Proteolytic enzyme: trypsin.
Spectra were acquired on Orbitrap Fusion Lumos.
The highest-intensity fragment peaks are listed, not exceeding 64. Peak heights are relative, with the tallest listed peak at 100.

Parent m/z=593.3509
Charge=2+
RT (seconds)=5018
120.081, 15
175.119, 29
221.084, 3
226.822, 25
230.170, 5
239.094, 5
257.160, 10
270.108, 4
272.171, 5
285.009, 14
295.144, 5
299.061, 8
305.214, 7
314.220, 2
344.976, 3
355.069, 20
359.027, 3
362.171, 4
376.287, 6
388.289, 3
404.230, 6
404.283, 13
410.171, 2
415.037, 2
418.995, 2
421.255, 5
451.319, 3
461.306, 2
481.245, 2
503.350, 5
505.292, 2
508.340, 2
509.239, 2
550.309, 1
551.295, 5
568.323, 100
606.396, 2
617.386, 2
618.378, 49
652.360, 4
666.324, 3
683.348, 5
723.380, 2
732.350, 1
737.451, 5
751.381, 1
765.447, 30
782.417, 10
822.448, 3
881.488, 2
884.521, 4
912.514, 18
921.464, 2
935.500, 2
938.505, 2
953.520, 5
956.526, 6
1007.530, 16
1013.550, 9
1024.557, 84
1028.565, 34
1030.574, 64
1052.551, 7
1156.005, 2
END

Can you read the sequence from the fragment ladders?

The 2+ precursor at m/z 593.3509 corresponds to a neutral mass of 1184.687 Da.

y series, read from the C-terminus, starting from water plus a proton (19.018):
y1 175.119: +156.101 = R
y3 421.255: +246.136 = a gap (could be F + V, in either order)
y4 568.323: +147.068 = F
y5 683.348: +115.025 = D
y6 782.417: +99.069 = V
From the final y ion to the whole peptide (MH+): 403.28 = V with the terminal +304.21

The b series goes from the N-terminus, and its starting value is a proton (1.007):
b1 404.283: +403.276 = V with the terminal +304.21
b2 503.350: +99.067 = V
b3 618.378: +115.028 = D
b4 765.447: +147.069 = F
b5 912.514: +147.067 = F
Difference between MH+ less water and the last b ion: 255.17 = a gap (could be R + V, in either order)

Joining the ladders at b 912.514 and y 175.119: 99.07 = V

The match is the peptide [TMTpro]-VVDFFVR. Its calculated mass is 1184.688 Da.

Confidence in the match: 99%
Peak annotations: F immonium (120.08), y1 (175.12), y2-NH3 (257.16), FF internal (295.14), whole tag (305.21), VDF internal (362.17), a1 (376.29), y3-NH3 (404.23), b1 (404.28), DFF internal (410.17), y3 (421.26), b2 (503.35), VDFF internal (509.24), y4-H2O (550.31), y4-NH3 (551.30), y4 (568.32), b3 (618.38), y5-NH3 (666.32), y5 (683.35), a4 (737.45), b4 (765.45), y6 (782.42), a5 (884.52), b5 (912.51)